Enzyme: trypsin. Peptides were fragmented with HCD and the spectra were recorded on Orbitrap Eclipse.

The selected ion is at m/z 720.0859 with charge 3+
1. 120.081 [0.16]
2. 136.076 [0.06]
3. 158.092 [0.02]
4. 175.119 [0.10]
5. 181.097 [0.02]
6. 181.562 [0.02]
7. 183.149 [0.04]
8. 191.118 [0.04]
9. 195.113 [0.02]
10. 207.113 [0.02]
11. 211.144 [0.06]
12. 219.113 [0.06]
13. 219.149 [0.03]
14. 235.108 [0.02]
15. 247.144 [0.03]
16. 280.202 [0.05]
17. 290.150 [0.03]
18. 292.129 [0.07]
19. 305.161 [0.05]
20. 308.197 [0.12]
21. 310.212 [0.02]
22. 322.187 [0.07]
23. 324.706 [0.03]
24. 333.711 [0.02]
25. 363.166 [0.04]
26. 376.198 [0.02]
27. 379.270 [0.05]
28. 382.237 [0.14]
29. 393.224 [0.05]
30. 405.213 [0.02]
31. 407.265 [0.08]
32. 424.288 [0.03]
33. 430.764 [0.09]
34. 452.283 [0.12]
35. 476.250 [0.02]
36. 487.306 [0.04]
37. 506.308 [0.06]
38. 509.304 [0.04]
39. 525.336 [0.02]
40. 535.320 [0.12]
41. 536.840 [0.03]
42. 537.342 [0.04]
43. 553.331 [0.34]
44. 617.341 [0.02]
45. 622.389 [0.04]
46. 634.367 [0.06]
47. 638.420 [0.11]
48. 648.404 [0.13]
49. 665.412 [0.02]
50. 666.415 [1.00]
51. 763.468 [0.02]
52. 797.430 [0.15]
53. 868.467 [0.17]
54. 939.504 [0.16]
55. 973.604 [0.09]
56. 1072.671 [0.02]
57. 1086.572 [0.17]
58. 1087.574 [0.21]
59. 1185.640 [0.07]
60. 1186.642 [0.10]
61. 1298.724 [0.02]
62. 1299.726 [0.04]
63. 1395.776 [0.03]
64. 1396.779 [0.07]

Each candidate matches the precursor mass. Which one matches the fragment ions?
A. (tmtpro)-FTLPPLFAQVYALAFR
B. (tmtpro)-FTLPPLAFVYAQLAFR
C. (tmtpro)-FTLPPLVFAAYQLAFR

C, which is (tmtpro)-FTLPPLVFAAYQLAFR. Looking at matched b and y ions, we get 12 for A, 14 for B and 18 for C.

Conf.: almost certain
Ion assignments:
| m/z | ion |
|---|---|
| 120.08 | imm(F) |
| 136.08 | imm(Y) |
| 158.09 | y1-NH3 |
| 175.12 | y1 |
| 183.15 | int. LP-CO |
| 191.12 | int. FA-CO |
| 195.11 | int. PP |
| 207.11 | int. AY-CO |
| 211.14 | int. LP |
| 219.11 | int. FA |
| 219.15 | int. VF-CO |
| 235.11 | int. AY |
| 247.14 | int. VF |
| 290.15 | int. FAA |
| 292.13 | int. YQ |
| 305.16 | y2-NH3 |
| 308.20 | int. LPP |
| 310.21 | int. PLV |
| 322.19 | y2 |
| 363.17 | int. AYQ |
| 376.20 | y3-NH3 |
| 393.22 | y3 |
| 405.21 | int. YQL |
| 407.27 | int. PPLV |
| 424.29 | a1 |
| 452.28 | b1 |
| 476.25 | int. AYQL |
| 506.31 | y4 |
| 525.34 | a2 |
| 535.32 | b2-H2O |
| 553.33 | b2 |
| 617.34 | y5-NH3 |
| 634.37 | y5 |
| 638.42 | a3 |
| 648.40 | b3-H2O |
| 666.42 | b3 |
| 763.47 | b4 |
| 797.43 | y6 |
| 868.47 | y7 |
| 939.50 | y8 |
| 973.60 | b6 |
| 1072.67 | b7 |
| 1086.57 | y9 |
| 1087.57 | y9 M+1 |
| 1185.64 | y10 |
| 1298.72 | y11 |
| 1395.78 | y12 |